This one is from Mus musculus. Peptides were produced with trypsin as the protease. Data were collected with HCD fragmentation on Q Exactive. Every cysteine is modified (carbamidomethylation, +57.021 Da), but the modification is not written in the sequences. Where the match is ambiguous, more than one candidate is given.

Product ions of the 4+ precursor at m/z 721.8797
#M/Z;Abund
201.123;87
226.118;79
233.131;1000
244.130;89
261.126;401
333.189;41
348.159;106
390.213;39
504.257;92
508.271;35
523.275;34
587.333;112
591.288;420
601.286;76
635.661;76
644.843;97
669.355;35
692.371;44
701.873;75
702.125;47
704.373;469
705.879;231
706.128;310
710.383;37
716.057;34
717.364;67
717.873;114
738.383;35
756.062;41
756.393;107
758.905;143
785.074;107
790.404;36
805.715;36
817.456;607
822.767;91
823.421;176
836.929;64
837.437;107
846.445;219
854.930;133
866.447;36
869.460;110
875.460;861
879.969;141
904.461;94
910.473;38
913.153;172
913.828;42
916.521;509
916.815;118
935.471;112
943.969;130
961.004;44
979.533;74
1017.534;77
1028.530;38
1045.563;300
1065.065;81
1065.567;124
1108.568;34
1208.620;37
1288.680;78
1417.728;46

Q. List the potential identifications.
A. M[+15.9949]LSALSHK[+114.0429]QIEVEDKEVLISNGWK
Confidence in the match: 99%

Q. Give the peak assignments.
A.
233.131 → a2+
875.460 → y22+++
817.456 → y7+
916.521 → y8+
704.373 → y6+
591.288 → y5+
261.126 → b2+
706.128 → precursor-CH4SO++++ isotope
1045.563 → y9+
705.879 → precursor-CH4SO++++
846.445 → y21+++
823.421 → y14++
913.153 → y23+++
758.905 → y13++
879.969 → y15++
1065.567 → y17++ isotope
587.333 → y10++
935.471 → y16-NH3++
756.393 → y18+++ isotope
785.074 → y19+++
348.159 → b3+
644.843 → y11++
504.257 → y4+
822.767 → y20+++
244.130 → internal DK
201.123 → internal LS
1065.065 → y17++
1288.680 → y11+
717.364 → precursor-H2O++++
1417.728 → y12+
692.371 → b7-CH4SO+
756.062 → y18+++
333.189 → y2+
390.213 → y3+
1028.530 → y9-NH3+
710.383 → y17+++
1108.568 → b9-H2O+